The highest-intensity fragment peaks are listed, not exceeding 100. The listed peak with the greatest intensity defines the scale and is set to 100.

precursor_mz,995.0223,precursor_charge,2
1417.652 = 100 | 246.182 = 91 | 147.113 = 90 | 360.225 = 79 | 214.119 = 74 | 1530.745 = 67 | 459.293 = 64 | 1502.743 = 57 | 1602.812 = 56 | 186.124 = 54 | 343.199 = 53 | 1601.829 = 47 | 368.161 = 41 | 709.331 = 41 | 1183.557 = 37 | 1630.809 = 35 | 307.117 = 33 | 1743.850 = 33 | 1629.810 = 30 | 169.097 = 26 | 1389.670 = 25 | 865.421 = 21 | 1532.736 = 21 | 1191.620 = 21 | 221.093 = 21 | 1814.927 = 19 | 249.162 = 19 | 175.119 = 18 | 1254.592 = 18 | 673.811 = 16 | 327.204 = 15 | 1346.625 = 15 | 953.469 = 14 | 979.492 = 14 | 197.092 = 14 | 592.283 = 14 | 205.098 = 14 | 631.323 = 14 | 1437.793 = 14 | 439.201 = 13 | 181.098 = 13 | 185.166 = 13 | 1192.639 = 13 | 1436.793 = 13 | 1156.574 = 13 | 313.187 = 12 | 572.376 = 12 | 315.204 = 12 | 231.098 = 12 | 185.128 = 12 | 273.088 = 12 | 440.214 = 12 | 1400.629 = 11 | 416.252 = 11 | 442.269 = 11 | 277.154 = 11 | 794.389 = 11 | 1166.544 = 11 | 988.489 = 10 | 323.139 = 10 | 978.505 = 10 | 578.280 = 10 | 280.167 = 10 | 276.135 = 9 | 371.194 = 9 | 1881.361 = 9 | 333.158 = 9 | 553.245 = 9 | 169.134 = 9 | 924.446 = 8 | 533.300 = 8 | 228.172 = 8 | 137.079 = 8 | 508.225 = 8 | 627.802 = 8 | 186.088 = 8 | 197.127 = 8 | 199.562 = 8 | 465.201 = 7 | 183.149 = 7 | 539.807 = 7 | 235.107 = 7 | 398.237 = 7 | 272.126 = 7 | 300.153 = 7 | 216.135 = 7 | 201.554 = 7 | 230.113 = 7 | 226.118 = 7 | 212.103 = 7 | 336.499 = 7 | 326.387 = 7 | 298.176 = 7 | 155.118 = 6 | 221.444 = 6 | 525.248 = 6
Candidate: YGFANPFRTEYAIVNVK, probability 99%
Modified residues: none; Chemical formula: C94H137N23O25; Theoretical neutral mass: 1988.0156 Da; Mass error: +7.3 ppm; Intensity explained: 66%; Bond coverage: 12 of 16; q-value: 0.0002; Protein: Large ribosomal subunit protein uL15 (rplO, A0A0K2G9M5); Organism: Nitrospira moscoviensis; Neutral mass: 1988.030 Da; Stretches of unproven order: Y1-G2, P6-R8, T9-E10
Assignments: 147.113 -> y(1), 246.182 -> y(2), 360.225 -> y(3), 459.293 -> y(4), 572.376 -> y(5), 1436.793 -> y(12), 221.093 -> b(2), 368.161 -> b(3), 439.201 -> b(4), 553.245 -> b(5), 953.469 -> b(8), 1183.557 -> b(10), 592.283 -> b(10)++, 1346.625 -> b(11), 673.811 -> b(11)++, 1417.652 -> b(12), 709.331 -> b(12)++, 1530.745 -> b(13), 1629.810 -> b(14), 1743.850 -> b(15), 228.172 -> y(2)-H2O, 343.199 -> y(3)-NH3, 442.269 -> y(4)-NH3, 1166.544 -> b(10)-NH3, 1400.629 -> b(12)-NH3, 525.248 -> a(5), 1389.670 -> a(12), 1502.743 -> a(13), 185.128 -> AI internal, 186.088 -> AN internal, 186.124 -> VN-CO internal, 205.098 -> GF internal, 212.103 -> NP internal, 214.119 -> VN internal, 231.098 -> TE internal, 235.107 -> YA internal, 276.135 -> GFA internal, 313.187 -> VNV internal, 327.204 -> IVN internal, 333.158 -> FAN internal, 398.237 -> AIVN internal, 465.201 -> TEYA internal, 631.323 -> PFRTE internal, 794.389 -> PFRTEY internal, 1437.793 -> y(12) M+1, 1630.809 -> b(14) M+1

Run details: Sample: Nitrospira moscoviensis. The sample: strain: M-1; genome: NZ_CP011801.1; material: cells; medium: NOB mineral salts medium with nitrite; setting: membrane bioreactor, steady state; extract: membrane protein fraction (DDM solubilised). Proteins were proteolysed with trypsin. Tandem mass spectra were obtained on Q Exactive.